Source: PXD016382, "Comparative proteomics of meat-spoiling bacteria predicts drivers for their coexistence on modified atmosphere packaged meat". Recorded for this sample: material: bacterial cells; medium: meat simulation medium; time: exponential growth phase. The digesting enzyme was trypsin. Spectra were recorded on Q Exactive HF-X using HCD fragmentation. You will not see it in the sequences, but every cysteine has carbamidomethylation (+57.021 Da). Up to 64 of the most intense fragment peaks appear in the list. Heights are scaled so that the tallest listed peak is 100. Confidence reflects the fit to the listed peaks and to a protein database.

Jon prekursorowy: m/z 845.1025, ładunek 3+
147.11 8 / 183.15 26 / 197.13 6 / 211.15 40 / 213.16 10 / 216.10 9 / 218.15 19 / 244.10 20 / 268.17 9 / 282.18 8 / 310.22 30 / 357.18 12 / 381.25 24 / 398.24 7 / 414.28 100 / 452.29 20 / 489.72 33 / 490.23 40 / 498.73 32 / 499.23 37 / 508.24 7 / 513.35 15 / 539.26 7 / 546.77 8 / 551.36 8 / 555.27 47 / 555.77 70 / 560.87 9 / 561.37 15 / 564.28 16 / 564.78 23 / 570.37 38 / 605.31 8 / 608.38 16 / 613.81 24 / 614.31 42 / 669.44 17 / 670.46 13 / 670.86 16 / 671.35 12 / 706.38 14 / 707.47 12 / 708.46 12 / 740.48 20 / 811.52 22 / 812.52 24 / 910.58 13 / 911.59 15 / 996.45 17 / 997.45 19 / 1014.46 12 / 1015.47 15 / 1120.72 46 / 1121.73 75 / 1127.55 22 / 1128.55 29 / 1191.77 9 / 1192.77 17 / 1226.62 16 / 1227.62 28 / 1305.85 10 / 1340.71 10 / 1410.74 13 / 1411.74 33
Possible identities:
1) NELFEGSQYLLIYADKIEEMK, 60%
Neutral mass: 2532.286 Da
Fragment annotation:
- y1 +K, 147.11
- b2 +NE, 244.10
- b3 +L, 357.18
- b19^2+, 1128.55
- y9-NH3^2+, 555.27
- a2, 216.10